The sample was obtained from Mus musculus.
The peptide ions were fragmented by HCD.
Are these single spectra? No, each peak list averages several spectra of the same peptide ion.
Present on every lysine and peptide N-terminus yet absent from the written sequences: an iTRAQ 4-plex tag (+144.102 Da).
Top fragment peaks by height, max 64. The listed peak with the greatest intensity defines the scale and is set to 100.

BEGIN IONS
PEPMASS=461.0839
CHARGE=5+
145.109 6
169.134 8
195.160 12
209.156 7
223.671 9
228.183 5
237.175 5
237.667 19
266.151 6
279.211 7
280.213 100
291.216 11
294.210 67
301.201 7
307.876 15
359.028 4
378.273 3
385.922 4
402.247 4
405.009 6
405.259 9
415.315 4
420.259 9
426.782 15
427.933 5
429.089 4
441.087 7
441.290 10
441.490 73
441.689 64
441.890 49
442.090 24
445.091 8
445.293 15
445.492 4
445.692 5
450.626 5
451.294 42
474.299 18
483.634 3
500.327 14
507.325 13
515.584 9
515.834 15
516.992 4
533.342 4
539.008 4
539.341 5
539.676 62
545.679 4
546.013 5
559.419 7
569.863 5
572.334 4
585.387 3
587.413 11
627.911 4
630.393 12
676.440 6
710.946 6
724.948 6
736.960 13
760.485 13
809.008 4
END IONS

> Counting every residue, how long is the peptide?
The peptide has 15 residues.

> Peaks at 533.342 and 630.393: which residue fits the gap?
The interval measures 97.051 and matches proline (P), residue mass 97.053.

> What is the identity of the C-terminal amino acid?
Lysine, symbol K.

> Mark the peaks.
291.216 is y1 +K, 420.259 is y2 +E, 533.342 is y3 +I, 630.393 is y4 +P, 500.327 is y6^2 +PK, 385.922 is y7^3 +R, 627.911 is y8^2 +V, 676.440 is y9^2 +P, 451.294 is y9^3, 572.334 is y12^3 +PVS[+79.9663], 209.156 is b1^2 +K, 237.667 is b2^2 +G, 587.413 is b3 +I, 294.210 is b3^2, 402.247 is y2-H2O, 569.863 is y7-NH3^2, 710.946 is y10-H3PO4^2, 760.485 is y11-H3PO4^2, 809.008 is y12-H3PO4^2, 426.782 is b6-H3PO4^2, 559.419 is a3, 441.490 is precursor-H3PO4^5, 145.109 is intact tag, 441.689 is precursor-H3PO4^5 13C, 441.890 is precursor-H3PO4^5 13C2, 442.090 is precursor-H3PO4^5 13C3

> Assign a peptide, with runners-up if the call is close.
{"KGIPVS[+79.9663]PVRPKPIEK": "almost certain, 99%"}